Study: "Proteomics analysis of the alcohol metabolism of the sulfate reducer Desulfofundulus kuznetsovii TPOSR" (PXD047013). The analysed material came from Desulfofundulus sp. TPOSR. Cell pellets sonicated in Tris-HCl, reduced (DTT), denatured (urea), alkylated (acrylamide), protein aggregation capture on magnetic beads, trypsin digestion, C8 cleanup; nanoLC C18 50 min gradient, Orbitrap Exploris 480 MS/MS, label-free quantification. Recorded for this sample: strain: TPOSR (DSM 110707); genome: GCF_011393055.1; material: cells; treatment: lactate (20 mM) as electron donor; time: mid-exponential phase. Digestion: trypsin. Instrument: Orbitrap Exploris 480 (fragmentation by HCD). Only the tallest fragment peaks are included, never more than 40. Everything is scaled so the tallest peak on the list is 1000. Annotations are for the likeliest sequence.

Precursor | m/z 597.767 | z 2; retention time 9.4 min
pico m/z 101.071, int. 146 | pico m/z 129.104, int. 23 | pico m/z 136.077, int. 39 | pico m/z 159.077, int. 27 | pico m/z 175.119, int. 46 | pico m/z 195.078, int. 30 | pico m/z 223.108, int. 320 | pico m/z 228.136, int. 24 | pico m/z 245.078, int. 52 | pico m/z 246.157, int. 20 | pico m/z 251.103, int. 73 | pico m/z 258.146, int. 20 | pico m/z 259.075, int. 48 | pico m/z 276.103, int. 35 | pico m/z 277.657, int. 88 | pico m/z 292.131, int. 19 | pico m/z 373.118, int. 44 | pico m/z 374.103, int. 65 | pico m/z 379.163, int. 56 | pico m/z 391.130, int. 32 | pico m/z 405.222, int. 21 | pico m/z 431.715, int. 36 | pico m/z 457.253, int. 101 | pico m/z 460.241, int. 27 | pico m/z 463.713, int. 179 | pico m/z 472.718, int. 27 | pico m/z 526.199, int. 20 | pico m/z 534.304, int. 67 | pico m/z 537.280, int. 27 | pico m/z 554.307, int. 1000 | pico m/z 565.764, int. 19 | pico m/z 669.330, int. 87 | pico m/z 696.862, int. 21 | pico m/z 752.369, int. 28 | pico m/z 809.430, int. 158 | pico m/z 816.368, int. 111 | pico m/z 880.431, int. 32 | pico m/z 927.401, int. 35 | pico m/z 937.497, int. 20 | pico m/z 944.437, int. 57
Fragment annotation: 175.119: y1+ +R, 246.157: y2+ +A, 457.253: y4+ +PN, 554.307: y5+ +P, 277.657: y5++, 669.330: y6+ +D, 816.368: y7+ +M[+15.9949], 944.437: y8+ +Q, 472.718: y8++, 251.103: b2+ +SY, 379.163: b3+ +Q, 526.199: b4+ +M[+15.9949], 537.280: y5-NH3+, 752.369: y7-CH4SO+, 880.431: y8-CH4SO+, 927.401: y8-NH3+, 463.713: y8-H2O++, 223.108: a2+, 565.764: parent-CH4SO++, 276.103: internal QM[+15.9949], 292.131: internal YQ, 391.130: internal QM[+15.9949]D, 101.071: imm Q, 136.077: imm Y
Shortlist:
1) SYQM[+15.9949]DPPNAR | 99%
Modified residues: oxidation on M4 | Intensity explained: 79% | Bond coverage: 7 of 9 | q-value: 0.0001 | Neutral mass: 1193.519 Da